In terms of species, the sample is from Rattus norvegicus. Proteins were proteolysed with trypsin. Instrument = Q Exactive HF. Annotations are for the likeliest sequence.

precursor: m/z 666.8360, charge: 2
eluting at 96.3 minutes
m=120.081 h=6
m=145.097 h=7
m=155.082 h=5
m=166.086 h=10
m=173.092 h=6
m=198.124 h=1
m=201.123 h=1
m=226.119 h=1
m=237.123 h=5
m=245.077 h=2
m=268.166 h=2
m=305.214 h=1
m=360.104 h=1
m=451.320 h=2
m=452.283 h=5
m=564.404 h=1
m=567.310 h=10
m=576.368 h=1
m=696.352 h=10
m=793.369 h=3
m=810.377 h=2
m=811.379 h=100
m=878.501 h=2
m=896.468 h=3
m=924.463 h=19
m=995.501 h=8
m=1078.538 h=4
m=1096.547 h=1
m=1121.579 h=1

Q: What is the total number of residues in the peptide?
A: It has 9 residues.

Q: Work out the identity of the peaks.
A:
| m/z | ion |
|---|---|
| 120.081 | immonium F |
| 145.097 | AT-CO internal |
| 155.082 | AT-H2O internal |
| 166.086 | y1 |
| 173.092 | AT internal |
| 237.123 | y2 |
| 245.077 | DE internal |
| 305.214 | cleaved tag |
| 360.104 | DED internal |
| 452.283 | b1 |
| 567.310 | b2 |
| 696.352 | b3 |
| 793.369 | b4-H2O |
| 811.379 | b4 |
| 896.468 | a5 |
| 924.463 | b5 |
| 995.501 | b6 |
| 1078.538 | b7-H2O |
| 1096.547 | b7 |

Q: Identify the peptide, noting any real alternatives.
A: (tmtpro)-FDEDLATAF (confident)